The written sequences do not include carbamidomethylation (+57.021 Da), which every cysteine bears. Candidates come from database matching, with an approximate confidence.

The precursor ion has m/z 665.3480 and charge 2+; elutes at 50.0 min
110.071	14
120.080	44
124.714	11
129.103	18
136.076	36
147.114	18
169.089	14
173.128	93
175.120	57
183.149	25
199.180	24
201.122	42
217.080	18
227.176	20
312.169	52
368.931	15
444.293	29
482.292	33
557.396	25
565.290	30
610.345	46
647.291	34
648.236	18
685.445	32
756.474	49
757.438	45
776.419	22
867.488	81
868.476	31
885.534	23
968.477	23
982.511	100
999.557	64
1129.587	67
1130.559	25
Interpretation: SLFDGSLQGIHR
Estimated confidence: 99%
Chemical formula: C58H92N18O18; Measured neutral mass: 1328.681 Da; Order not fixed by the main ion series: S1-L2, G5-L7, G9-H11
Interpreted peaks: y1+ = 175.120, y4+ = 482.292, y5+ = 610.345, y8+ = 867.488, y9+ = 982.511, y10+ = 1129.587, y10++ = 565.290, b2+ = 201.122, a2+ = 173.128, Imm-H = 110.071, Imm-F = 120.080

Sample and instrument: The sample: organism: Paraescarpia echinospica with endosymbiont; material: trophosome; setting: deep-sea cold seep. Proteins were proteolysed with trypsin. The experiment used LTQ Orbitrap as its mass spectrometer.